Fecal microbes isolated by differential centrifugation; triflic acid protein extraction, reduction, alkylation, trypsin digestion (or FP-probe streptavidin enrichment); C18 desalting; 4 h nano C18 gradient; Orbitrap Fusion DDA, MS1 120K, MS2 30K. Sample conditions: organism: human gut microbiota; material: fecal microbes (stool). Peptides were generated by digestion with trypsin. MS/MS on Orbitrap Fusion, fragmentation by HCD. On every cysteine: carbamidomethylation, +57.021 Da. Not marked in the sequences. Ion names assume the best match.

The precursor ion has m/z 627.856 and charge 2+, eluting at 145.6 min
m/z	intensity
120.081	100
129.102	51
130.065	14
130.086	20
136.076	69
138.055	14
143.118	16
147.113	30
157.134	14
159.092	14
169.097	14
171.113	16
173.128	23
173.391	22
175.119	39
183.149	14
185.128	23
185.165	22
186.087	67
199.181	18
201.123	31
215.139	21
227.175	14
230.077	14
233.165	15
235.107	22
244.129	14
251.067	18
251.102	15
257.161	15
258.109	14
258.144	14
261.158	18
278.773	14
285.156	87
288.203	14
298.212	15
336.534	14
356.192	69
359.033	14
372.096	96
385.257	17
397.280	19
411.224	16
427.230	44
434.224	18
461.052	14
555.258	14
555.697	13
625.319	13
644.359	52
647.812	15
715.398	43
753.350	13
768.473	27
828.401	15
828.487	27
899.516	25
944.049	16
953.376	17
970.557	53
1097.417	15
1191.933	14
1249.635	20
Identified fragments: 147.113 y_1 | 434.224 y_4 | 644.359 y_6 | 715.398 y_7 | 828.487 y_8 | 899.516 y_9 | 970.557 y_10 | 186.087 b_2 | 285.156 b_3 | 356.192 b_4 | 427.230 b_5 | 129.102 y_1-H2O | 130.086 y_1-NH3 | 244.129 y_2-H2O | 257.161 a_3
Putative peptide: [+43.0058]-AAVAALAPITADK
Reliability: 0.90
Modified residues: carbamylation on the N-terminus
Elemental formula: C55H95N15O18
Theoretical neutral mass: 1253.6980 Da
Share of listed intensity explained: 37%
Bonds covered: 8 of 12
Measured neutral mass: 1253.697 Da
Stretches of unproven order: A1-A2, P8-I9, T10-D12